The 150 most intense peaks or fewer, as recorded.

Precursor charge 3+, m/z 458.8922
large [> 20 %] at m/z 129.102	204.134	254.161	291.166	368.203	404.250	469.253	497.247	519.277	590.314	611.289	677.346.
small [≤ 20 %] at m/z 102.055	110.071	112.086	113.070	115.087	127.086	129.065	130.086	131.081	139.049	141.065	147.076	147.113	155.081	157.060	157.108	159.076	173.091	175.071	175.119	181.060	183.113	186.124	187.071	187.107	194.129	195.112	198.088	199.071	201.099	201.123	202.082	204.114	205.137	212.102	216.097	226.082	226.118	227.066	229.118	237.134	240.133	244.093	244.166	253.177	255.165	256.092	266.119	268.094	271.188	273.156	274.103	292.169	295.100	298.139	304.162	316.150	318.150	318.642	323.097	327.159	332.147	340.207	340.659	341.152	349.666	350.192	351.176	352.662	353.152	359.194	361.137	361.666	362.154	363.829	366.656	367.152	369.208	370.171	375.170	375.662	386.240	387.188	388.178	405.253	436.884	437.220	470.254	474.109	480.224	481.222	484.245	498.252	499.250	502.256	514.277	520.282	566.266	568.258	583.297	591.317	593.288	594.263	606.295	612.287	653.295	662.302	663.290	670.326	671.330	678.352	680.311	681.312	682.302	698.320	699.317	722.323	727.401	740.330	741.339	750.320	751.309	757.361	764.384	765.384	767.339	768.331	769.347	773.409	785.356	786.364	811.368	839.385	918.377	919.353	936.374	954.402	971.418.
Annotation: y1+ +K (147.113), y2+ +G (204.134), y3+ +S (291.166), y4+ +I (404.250), y5+ +D (519.277), y6+ +A (590.314), y7+ +S (677.346), y8+ +S (764.384), b2+ +RP (254.161), b3+ +N (368.203), b4+ +E (497.247), b5+ +N (611.289), b6+ +S (698.320), b6++ (349.666), b7+ +S (785.356), b9+ +AD (971.418), y1-H2O+ (129.102), y1-NH3+ (130.086), y2-H2O+ (186.124), y2-NH3+ (187.107), y3-H2O+ (273.156), y4-H2O+ (386.240), y5-NH3+ (502.256), b2-NH3+ (237.134), b3-H2O+ (350.192), b3-NH3+ (351.176), b4-NH3+ (480.224), b5-NH3+ (594.263), b6-H2O+ (680.311), b6-H2O++ (340.659), b6-NH3++ (341.152), b7-H2O+ (767.339), b7-NH3+ (768.331), a3+ (340.207), a4+ (469.253), a5+ (583.297), a6+ (670.326), a7+ (757.361), int. SA-CO (131.081), int. SA-H2O (141.065), int. SS-CO (147.076), int. SS-H2O (157.060), int. SA (159.076), int. SS (175.071), int. IS-H2O (183.113), int. AD (187.071), int. IS (201.123), int. NS (202.082), int. PN (212.102), int. NE-CO (216.097), int. NE-H2O (226.082), int. DI (229.118), int. NE (244.093), int. SAD-H2O (256.092), int. SAD (274.103), int. DIS-H2O (298.139), int. DIS (316.150), int. SSAD (361.137), int. SADI (387.188), E immonium (102.055), R-NH3 immonium (112.086), y2+ isotope (205.137), b2+ isotope (255.165), y3+ isotope (292.169), b3+ isotope (369.208), y4+ isotope (405.253), a4+ isotope (470.254), b4+ isotope (498.252), y5+ isotope (520.282), y6+ isotope (591.317), b5+ isotope (612.287), a6+ isotope (671.330), y7+ isotope (678.352), b6-H2O+ isotope (681.312), y8+ isotope (765.384), b7+ isotope (786.364)
Best hit: RPNENSSADISGK
Probability correct: 0.99
Other contenders: none
Formula: C54H91N19O23
Precursor error: +0.9 ppm

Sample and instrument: Sample details: run type: standard. The technique used to fragment the peptides was HCD. The sample consists of synthetic peptides.